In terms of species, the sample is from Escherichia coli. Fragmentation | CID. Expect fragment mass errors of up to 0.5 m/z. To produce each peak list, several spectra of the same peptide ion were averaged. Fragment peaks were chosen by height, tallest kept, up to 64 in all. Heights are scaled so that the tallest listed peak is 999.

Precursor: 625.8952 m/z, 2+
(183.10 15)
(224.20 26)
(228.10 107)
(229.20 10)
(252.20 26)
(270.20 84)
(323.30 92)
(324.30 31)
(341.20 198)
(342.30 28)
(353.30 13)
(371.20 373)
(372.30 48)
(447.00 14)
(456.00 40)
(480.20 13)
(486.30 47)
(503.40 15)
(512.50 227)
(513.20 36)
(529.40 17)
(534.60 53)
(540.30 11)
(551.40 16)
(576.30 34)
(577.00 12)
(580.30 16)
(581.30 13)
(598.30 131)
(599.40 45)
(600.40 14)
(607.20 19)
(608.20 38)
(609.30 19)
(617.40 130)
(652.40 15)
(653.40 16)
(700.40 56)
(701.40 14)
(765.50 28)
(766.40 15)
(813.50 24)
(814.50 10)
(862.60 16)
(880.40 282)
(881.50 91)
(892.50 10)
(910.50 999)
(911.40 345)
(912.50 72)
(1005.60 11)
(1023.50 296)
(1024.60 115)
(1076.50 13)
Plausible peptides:
#1 VKLPLTLDPVR | 99%
PTMs: none
Elemental formula: C58H103N15O15
Share of listed intensity explained: 78%
Backbone bonds with an ion: 8 of 10
From protein: Large ribosomal RNA subunit accumulation protein YceD (yceD, P0AB28)
Residues: 4-14
Protein's organism: Escherichia coli
Order taken from the database: P9-R11
Fragment annotation: y3 (371.20), y4 (486.30), y6 (700.40), y7 (813.50), y8 (910.50), y8²⁺ (456.00), y9 (1023.50), y9²⁺ (512.50), y10²⁺ (576.30), b2 (228.10), b3 (341.20), b5 (551.40), b6 (652.40), b7 (765.50), b8 (880.40), b3-H2O (323.30), y3 13C (372.30), y6 13C (701.40), b7 13C (766.40), y7 13C (814.50), b8 13C (881.50), y8 13C (911.40), y9 13C (1024.60)